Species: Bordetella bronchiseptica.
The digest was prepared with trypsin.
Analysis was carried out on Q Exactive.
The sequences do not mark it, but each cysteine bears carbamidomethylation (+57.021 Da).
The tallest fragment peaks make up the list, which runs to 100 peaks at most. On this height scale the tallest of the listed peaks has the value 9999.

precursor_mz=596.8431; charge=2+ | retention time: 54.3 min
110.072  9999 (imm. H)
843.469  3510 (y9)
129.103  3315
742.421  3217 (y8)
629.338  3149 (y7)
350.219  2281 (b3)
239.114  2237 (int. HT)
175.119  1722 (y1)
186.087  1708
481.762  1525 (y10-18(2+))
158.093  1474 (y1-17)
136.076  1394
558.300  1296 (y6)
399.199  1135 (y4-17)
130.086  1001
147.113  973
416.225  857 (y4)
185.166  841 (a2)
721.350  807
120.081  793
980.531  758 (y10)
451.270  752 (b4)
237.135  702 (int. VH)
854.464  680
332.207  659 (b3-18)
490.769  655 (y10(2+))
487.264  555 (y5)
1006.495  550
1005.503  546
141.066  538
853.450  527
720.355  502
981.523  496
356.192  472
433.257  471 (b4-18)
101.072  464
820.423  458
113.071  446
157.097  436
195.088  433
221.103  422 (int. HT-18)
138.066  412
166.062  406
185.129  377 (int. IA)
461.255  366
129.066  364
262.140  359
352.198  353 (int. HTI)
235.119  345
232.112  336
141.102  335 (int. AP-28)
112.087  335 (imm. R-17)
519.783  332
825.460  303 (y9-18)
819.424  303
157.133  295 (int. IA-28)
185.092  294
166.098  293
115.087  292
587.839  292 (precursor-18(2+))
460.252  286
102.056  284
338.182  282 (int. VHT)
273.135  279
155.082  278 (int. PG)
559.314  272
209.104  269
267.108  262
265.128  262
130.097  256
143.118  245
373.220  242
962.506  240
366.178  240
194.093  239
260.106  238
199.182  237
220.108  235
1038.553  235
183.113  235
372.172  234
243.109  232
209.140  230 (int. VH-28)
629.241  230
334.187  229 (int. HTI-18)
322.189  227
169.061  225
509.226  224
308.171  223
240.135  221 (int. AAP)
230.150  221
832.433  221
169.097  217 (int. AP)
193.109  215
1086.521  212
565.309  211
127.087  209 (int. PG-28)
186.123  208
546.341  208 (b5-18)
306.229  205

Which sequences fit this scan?
IVHTIAAAPGSR
Match probability: 99%
Alternative assignments: n/a

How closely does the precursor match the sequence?
-0.6 ppm, based on a calculated m/z of 596.8435.

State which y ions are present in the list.
y1, y4, y5, y6, y7, y8, y9 and y10.

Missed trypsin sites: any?
It has none.